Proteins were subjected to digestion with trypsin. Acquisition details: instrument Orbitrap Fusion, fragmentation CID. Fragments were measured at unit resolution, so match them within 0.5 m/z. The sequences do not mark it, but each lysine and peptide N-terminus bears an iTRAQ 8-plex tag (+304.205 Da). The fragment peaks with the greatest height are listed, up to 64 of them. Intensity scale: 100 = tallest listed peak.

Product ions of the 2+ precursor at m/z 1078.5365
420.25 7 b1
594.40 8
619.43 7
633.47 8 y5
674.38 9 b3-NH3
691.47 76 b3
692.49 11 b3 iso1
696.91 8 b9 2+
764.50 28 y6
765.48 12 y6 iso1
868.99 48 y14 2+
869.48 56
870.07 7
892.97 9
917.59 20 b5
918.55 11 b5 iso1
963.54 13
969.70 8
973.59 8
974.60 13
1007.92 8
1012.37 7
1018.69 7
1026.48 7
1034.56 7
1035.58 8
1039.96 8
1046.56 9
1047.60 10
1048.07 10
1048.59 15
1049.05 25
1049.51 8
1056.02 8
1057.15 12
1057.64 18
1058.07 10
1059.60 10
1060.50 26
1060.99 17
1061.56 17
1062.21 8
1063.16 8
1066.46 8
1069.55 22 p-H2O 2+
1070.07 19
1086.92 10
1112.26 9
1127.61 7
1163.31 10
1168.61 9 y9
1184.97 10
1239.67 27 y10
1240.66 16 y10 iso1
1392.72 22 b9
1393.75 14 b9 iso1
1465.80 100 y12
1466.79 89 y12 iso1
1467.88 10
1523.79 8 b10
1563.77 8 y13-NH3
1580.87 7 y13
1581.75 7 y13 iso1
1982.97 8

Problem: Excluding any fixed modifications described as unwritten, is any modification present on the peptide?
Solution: Modifications to report: none.

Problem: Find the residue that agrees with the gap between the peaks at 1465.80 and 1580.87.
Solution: The difference is 115.07, which corresponds to aspartate (D), residue mass 115.03.

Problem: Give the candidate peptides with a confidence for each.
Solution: DRDPEAQFEMPYVVR, probability 0.99

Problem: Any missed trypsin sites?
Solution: It contains 1, located after R2.

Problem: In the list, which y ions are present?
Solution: y5, y6, y9, y10, y12, y13 and y14.

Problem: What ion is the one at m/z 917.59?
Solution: You are looking at b5 at m/z 917.59, which corresponds to the first 5 residues (DRDPE), charge 1+.

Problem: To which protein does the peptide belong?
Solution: Protein arginine N-methyltransferase 5 (Prmt5, A6KGU5), residues 491 to 505.